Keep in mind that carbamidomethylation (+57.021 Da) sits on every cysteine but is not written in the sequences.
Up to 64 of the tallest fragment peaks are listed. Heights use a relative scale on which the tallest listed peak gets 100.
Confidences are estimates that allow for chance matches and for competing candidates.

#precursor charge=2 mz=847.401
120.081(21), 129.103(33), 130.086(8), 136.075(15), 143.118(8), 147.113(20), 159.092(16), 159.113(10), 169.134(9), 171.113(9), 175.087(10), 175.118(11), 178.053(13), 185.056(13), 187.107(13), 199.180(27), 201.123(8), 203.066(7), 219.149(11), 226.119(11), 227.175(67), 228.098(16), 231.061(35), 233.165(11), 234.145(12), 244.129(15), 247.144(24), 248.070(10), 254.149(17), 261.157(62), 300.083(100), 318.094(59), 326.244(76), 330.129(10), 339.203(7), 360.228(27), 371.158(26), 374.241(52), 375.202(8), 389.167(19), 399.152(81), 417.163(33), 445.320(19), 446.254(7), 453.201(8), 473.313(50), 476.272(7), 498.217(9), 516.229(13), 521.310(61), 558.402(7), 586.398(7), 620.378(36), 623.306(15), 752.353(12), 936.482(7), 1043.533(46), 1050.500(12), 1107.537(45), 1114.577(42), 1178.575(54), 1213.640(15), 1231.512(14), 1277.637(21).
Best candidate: N(deam)DSVVAGGGAIEM(ox)ELSK (confidence 98%)
Molecular formula: C69H116N18O29S; Calculated monoisotopic mass: 1692.7876 Da; Share of listed intensity explained: 45%; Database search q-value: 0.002; Taxon: Mus musculus; Precursor neutral mass: 1692.787 Da
Peak annotations:
b3-H2O	300.083
b4-H2O	399.152
b3	318.094
y12	1178.575
y11-CH4SO	1043.533
y11	1107.537
y12-CH4SO	1114.577
b2	231.061
b4	417.163
y1-H2O	129.103
y13	1277.637
y1	147.113
a4	389.167
y13-CH4SO	1213.640
y5	623.306
b5	516.229
y2	234.145
y6	752.353
b5-H2O	498.217
y1-NH3	130.086
y8	936.482
y4	476.272
a2	203.066

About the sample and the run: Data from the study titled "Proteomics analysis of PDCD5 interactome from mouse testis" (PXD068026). The sample derives from Mus musculus. Sample details: material: testis; genotype: wild type; extract: PDCD5 immunoprecipitate. Proteins were proteolysed with trypsin. Instrument of acquisition: Q Exactive Plus. Where isotope peaks gave a fragment's charge, it was converted to its singly charged m/z.